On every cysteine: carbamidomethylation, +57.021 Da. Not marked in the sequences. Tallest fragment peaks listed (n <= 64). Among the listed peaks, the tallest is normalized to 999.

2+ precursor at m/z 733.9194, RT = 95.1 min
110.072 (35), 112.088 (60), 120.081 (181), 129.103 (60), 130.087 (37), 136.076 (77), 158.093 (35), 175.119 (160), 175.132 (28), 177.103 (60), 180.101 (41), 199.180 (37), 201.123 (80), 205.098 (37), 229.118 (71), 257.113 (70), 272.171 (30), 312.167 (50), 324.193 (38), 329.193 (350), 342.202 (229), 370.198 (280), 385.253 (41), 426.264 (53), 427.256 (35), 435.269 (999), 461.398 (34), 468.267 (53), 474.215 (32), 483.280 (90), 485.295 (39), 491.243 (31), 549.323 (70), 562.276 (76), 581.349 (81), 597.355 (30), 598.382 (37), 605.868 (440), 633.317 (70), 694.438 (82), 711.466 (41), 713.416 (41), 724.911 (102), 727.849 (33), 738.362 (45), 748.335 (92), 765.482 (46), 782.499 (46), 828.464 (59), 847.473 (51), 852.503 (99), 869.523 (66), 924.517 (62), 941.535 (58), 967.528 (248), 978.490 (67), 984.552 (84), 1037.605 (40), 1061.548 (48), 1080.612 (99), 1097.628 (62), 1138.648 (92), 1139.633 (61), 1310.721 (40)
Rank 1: [Formyl]-IDILDSALLRPGR, good
Modifications: formylation on the N-terminus
Theoretical neutral mass: 1465.8253 Da
Error: -0.7 ppm
Bond coverage: 10 of 12
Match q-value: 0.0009
Protein: 26S proteasome regulatory subunit 8 (PSMC5, P62195)
Protein positions: 298-310
Organism: Homo sapiens
Order taken from the database: I1-D2, P11-G12
Peaks accounted for:
immonium R-NH3 112.088
y1-NH3 158.093
y1 175.119
a2 229.118
b2 257.113
y3-NH3 312.167
y3 329.193
a3 342.202
b3 370.198
y8-H2O++ 426.264
y8++ 435.269
y4-NH3 468.267
b4 483.280
y4 485.295
y10++ 549.323
y5-NH3 581.349
y11-NH3++ 597.355
y5 598.382
y11++ 605.868
y6-NH3 694.438
y6 711.466
prec-H2O++ 724.911
b7-H2O 738.362
y7 782.499
y8-NH3 852.503
y8 869.523
y9-NH3 967.528
y9 984.552
y10-NH3 1080.612
b10 1138.648

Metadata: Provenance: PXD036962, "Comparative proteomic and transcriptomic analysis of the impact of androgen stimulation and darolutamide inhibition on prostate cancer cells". The specimen is from Homo sapiens. Sample conditions: strain: VCaP; material: prostate cancer cell line. Proteins were subjected to digestion with trypsin. The instrument in this experiment was Q Exactive Plus; ions were fragmented by HCD.